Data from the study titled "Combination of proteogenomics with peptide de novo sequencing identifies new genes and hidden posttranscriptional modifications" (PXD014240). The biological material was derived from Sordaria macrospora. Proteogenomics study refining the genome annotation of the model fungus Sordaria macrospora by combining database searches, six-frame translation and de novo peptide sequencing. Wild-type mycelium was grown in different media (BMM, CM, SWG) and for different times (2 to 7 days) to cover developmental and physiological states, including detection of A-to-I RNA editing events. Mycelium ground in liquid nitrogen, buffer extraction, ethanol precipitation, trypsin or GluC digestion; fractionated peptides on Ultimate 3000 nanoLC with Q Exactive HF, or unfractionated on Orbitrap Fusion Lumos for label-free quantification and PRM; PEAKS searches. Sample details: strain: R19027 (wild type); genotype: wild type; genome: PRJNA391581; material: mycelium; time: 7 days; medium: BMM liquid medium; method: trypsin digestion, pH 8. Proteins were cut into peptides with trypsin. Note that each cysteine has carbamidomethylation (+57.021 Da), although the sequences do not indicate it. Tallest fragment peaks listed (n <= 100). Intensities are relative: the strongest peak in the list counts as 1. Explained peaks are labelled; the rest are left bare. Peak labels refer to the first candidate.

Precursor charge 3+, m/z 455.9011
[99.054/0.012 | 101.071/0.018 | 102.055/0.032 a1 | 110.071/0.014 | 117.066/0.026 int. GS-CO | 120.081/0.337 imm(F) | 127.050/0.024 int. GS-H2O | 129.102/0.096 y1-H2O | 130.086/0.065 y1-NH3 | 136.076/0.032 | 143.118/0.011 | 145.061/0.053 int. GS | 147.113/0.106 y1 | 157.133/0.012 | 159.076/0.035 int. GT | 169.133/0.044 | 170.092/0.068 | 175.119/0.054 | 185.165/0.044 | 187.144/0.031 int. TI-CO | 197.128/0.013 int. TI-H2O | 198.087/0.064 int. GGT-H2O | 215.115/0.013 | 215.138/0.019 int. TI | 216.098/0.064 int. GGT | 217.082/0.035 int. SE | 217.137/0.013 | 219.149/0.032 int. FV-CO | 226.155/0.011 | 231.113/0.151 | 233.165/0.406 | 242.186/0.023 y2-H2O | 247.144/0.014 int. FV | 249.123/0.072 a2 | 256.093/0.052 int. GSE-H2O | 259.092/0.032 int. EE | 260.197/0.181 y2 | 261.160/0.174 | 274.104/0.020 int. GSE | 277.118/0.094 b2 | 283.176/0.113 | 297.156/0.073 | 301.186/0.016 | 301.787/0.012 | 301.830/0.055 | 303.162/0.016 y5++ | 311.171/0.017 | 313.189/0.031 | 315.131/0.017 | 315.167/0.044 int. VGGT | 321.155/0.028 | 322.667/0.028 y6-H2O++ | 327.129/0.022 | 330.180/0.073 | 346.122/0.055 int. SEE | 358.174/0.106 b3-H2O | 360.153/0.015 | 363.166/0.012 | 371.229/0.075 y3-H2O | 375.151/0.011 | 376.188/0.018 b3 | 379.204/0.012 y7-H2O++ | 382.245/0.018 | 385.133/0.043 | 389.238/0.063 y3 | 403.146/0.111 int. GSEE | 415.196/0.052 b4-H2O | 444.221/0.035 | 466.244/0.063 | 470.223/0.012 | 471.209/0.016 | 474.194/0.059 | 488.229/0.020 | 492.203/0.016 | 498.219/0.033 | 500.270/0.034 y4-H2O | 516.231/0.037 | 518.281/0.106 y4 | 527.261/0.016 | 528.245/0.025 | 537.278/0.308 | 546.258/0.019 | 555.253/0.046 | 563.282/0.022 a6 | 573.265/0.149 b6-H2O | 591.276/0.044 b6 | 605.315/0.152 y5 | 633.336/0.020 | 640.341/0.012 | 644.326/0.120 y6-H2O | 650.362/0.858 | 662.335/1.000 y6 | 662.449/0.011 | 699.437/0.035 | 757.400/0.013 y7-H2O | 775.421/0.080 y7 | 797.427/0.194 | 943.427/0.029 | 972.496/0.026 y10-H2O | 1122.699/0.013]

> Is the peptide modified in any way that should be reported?
No, none to report.

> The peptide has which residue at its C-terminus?
Lysine, i.e. K.

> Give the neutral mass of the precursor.
First m/z − 1.00728, then × 3: 1364.681 Da.

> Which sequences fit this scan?
#1 EFVGGTIGSEELK, 99%